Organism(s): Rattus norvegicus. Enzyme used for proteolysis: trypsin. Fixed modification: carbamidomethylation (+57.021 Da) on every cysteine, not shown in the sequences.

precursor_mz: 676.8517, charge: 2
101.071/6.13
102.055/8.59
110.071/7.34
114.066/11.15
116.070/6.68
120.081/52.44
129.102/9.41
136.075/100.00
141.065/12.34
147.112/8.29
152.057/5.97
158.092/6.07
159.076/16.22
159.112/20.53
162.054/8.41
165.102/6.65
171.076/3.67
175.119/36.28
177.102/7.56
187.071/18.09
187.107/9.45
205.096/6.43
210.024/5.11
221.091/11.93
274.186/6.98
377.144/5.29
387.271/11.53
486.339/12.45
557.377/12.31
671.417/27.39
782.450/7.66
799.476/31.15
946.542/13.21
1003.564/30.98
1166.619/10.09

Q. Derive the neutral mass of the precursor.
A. Computed: 1351.689 Da. Method: (m/z − 1.00728) × 2.

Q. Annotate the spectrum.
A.
mz,ion
101.071,immonium Q
102.055,immonium E
120.081,immonium F
136.075,immonium Y
158.092,y1-NH3
159.076,a2
175.119,y1
177.102,int. GF-CO
187.071,b2
205.096,int. GF
221.091,int. YG
274.186,y2
387.271,y3
486.339,y4
557.377,y5
671.417,y6
782.450,y7-NH3
799.476,y7
946.542,y8
1003.564,y9
1166.619,y10

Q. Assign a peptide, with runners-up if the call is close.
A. GEYGFQNAVLVR
Estimated confidence: confident

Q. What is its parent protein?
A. Albumin (Alb, P02770), residues 423 to 434.

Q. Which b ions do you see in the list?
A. b2.

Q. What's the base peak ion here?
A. It is immonium Y at m/z 136.075: the immonium ion of tyrosine.